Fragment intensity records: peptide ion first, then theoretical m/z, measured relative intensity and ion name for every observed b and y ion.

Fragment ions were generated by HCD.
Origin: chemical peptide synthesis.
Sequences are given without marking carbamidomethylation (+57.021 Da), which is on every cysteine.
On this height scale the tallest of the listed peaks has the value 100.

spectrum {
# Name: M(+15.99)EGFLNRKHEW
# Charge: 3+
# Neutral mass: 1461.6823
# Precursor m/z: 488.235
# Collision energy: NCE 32
mass            norm. int. %    Annotation
-----------------------------------------------
205.10          68              y1
277.09          13              b2
334.14          11              y2
435.22          26              y6++
471.20          42              y3
491.76          79              y7++
496.75          28              b8++
565.30          39              y8++
593.81          100             y9++
599.29          22              y4
658.33          39              y10++
755.39          6               y5
869.44          23              y6
982.52          16              y7
992.50          16              b8
}

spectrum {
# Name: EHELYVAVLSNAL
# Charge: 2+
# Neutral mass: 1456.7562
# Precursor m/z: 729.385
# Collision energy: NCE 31
mass            norm. int. %    Annotation
-----------------------------------------------
132.10          8               y1
203.14          24              y2
267.11          22              b2
317.18          11              y3
396.15          24              b3
404.21          12              y4
421.71          23              b7++
471.24          28              b8++
509.24          21              b4
517.30          7               y5
527.78          9               b9++
571.30          5               b10++
663.84          20              b12++
672.30          28              b5
771.37          39              b6
842.40          100             b7
941.47          99              b8
1054.56         20              b9
1141.59         3               b10
1255.63         2               b11
}

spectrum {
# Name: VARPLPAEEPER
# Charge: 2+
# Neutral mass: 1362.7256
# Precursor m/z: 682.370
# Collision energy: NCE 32
mass            norm. int. %    Annotation
-----------------------------------------------
171.11          9               b2
175.12          59              y1
327.21          69              b3
401.21          71              y3
414.20          10              y7++
519.27          6               y9++
530.26          36              y4
537.35          10              b5
597.32          7               y10++
632.84          3               y11++
659.30          3               y5
705.44          4               b7
827.39          41              y7
834.48          40              b8
940.47          4               y8
963.53          69              b9
1037.53         100             y9
1189.62         25              b11
}

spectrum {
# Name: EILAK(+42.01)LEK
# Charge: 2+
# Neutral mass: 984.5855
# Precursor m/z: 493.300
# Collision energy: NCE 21
mass            norm. int. %    Annotation
-----------------------------------------------
147.11          15              y1
243.13          31              b2
276.16          15              y2
315.69          7               y5++
356.22          4               b3
372.24          87              y6++
389.24          36              y3
427.26          2               b4
428.78          3               y7++
559.34          62              y4
597.36          3               b5
630.38          100             y5
710.44          2               b6
743.47          98              y6
839.49          1               b7
856.55          1               y7
}

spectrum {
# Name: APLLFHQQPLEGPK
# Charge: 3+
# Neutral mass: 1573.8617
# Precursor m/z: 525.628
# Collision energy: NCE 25
mass            norm. int. %    Annotation
-----------------------------------------------
169.10          14              b2
282.18          7               b3
301.19          5               y3
320.69          4               y6++
395.27          4               b4
448.75          4               y8++
468.26          5               b8++
517.27          11              y9++
590.81          30              y10++
640.37          18              y6
647.35          46              y11++
679.39          2               b6
703.89          100             y12++
752.42          30              y13++
768.43          4               y7
896.48          4               y8
}

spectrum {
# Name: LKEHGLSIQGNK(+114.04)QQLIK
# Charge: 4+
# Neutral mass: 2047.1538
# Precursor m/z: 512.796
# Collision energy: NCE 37
mass            norm. int. %    Annotation
-----------------------------------------------
147.11          100             y1
187.14          2               y3++
242.19          11              b2
254.65          3               b4++
260.20          48              y2
339.70          12              b6++
371.23          6               b3
373.28          26              y3
383.22          25              b7++
436.27          4               y6++
439.76          21              b8++
473.93          2               b12+++
501.34          28              y4
503.79          16              b9++
508.29          14              b4
532.30          7               b10++
559.30          4               b14+++
565.31          24              b5
589.32          12              b11++
629.40          32              y5
678.39          17              b6
710.39          7               b12++
765.43          40              b7
774.42          6               b13++
838.45          3               b14++
871.54          10              y6
878.51          16              b8
985.58          6               y7
1006.57         9               b9
1042.60         12              y8
1063.59         3               b10
1170.66         4               y9
1177.63         3               b11
}

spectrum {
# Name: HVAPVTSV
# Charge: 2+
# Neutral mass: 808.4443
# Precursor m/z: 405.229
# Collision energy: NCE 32
mass            norm. int. %    Annotation
-----------------------------------------------
118.09          40              y1
203.12          4               b4++
205.12          69              y2
237.13          81              b2
303.17          1               b6++
306.17          4               y3
308.17          100             b3
405.22          24              b4
504.29          38              b5
605.34          6               b6
692.37          3               b7
}

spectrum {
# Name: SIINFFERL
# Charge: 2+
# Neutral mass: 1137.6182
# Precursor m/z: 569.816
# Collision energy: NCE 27
mass            norm. int. %    Annotation
-----------------------------------------------
201.12          50              b2
288.20          6               y2
314.21          9               b3
356.19          1               y5++
413.22          1               y6++
417.25          11              y3
428.25          4               b4
469.76          9               y7++
564.31          35              y4
575.32          4               b5
711.38          45              y5
825.43          100             y6
938.51          86              y7
}

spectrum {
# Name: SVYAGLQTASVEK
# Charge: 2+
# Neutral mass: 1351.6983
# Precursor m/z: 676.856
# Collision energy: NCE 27
mass            norm. int. %    Annotation
-----------------------------------------------
147.11          5               y1
187.11          30              b2
276.16          7               y2
350.17          41              b3
375.22          5               y3
381.70          1               y7++
421.21          9               b4
438.25          2               y8++
462.26          14              y4
466.76          1               y9++
478.23          4               b5
502.27          4               y10++
533.29          11              y5
583.81          53              y11++
591.31          3               b6
634.34          24              y6
719.37          2               b7
762.40          37              y7
875.48          19              y8
891.46          1               b9
932.50          100             y9
1003.54         62              y10
1166.61         49              y11
}